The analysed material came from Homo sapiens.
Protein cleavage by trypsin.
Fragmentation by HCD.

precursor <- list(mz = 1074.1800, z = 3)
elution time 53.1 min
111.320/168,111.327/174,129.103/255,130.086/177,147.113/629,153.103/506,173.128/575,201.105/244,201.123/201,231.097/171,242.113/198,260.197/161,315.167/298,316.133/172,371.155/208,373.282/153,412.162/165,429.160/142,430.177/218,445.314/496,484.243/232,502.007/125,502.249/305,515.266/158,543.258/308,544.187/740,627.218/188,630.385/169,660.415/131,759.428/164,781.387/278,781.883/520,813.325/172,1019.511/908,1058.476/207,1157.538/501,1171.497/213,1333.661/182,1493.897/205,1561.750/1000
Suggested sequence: LSATEPSDEDTVSLNVPMSNIMEEEQIIK with an M+1 precursor (prob. 85%); alternatively LSATEPSDEDTVSLN[+0.9840]VPMSNIMEEEQIIK (prob. 5%)
The 1 Da shift has two readings: isotope or deamidation.
Formula: C135H223N33O53S2
Calculated mass: 3218.5210 Da
Source protein: Leucine-rich repeat and calponin homology domain-containing protein 1 (LRCH1, Q9Y2L9)
Organism: Homo sapiens
Residues the ladder does not order: L1-S2, A3-E5, P6-V16, P17-M18, S19-I21, M22-E23, E25-Q26
Explained peaks for the leading candidate: y13 1561.75 | y8 1019.51 | int PSDED 544.19 | y1 147.11 | a2 173.13 | y13(2+) 13C 781.88 | int PMSNI 543.26 | b5 502.25 | int SLN 315.17 | y13(2+) 781.39 | y1-18 129.10 | b5-18 484.24 | int PMSN 430.18 | b2 201.12 | y11 1333.66 | y1-17 130.09 | int PMS 316.13 | int TE 231.10 | y5 630.39 | y6 759.43 | y2 260.20 | y3 373.28 | int EPSD 429.16